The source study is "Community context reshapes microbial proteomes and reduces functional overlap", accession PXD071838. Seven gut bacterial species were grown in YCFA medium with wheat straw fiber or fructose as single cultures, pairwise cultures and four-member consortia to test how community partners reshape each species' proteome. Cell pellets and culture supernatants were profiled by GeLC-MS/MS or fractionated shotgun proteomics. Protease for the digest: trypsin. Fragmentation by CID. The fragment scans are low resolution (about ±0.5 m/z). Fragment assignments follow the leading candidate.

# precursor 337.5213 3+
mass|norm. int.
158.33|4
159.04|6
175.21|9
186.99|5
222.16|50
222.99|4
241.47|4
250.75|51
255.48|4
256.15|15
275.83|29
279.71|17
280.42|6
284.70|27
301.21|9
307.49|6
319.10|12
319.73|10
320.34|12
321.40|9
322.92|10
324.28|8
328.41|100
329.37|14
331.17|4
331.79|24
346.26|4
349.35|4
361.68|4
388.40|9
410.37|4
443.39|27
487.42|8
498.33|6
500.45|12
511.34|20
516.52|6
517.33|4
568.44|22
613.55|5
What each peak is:
y1: 175.21
y3: 346.26
y4: 443.39
y4++: 222.16
y5: 500.45
y5++: 250.75
y6++: 301.21
b4: 410.37
b5: 511.34
b5++: 256.15
b6: 568.44
b6++: 284.70
y3-H2O: 328.41
b6-H2O++: 275.83
b7-H2O++: 324.28
precursor-H2O+++: 331.79
Sequence: GRPVTGPGNR
Match probability: 99%
Modified residues: none | Formula: C41H71N17O13 | Share of listed intensity explained: 70% | Cleavages seen: 5 of 9 | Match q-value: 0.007 | Neutral mass: 1009.542 Da | Residues whose order the peaks leave open: G1-V4, G8-N9